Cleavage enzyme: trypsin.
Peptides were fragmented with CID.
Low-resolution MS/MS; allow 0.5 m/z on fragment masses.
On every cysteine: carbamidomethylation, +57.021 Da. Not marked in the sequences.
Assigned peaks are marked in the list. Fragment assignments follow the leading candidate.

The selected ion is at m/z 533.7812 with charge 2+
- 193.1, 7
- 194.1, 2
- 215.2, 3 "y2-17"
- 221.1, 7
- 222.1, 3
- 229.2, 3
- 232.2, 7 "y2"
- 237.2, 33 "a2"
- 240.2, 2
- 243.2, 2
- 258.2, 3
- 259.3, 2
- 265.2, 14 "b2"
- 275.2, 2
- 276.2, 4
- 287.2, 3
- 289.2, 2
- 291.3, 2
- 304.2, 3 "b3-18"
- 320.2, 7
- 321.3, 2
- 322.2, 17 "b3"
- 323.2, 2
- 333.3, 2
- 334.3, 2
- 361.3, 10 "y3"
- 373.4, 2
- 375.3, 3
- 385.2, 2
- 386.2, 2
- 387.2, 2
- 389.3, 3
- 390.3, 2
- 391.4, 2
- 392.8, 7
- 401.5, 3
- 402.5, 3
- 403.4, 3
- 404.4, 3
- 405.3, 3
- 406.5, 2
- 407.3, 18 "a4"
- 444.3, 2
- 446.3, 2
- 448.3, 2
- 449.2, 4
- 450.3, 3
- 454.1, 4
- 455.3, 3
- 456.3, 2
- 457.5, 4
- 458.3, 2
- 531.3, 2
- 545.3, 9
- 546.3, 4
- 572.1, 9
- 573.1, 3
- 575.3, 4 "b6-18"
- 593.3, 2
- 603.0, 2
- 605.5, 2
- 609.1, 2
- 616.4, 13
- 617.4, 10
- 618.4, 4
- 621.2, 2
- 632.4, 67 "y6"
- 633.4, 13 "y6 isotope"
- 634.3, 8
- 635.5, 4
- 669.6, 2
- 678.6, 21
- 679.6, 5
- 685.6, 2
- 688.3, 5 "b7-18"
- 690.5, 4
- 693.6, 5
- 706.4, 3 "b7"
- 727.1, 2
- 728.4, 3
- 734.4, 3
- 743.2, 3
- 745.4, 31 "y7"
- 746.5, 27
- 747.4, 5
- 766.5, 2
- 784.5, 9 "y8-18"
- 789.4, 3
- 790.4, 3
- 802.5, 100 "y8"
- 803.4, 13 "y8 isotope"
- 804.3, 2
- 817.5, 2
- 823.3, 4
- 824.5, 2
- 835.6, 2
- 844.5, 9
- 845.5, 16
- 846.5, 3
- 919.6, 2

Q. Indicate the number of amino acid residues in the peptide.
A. Length: 10 residues.

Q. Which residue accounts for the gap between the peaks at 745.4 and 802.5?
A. The residue mass of glycine (G) is 57.0, which matches the gap of 57.1.

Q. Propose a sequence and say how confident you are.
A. TYGLTGIEGR
Confidence: 0.99

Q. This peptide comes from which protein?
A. Octanoyltransferase (lipB, Q6MPS6, Bdellovibrio bacteriovorus), residues 118 to 127.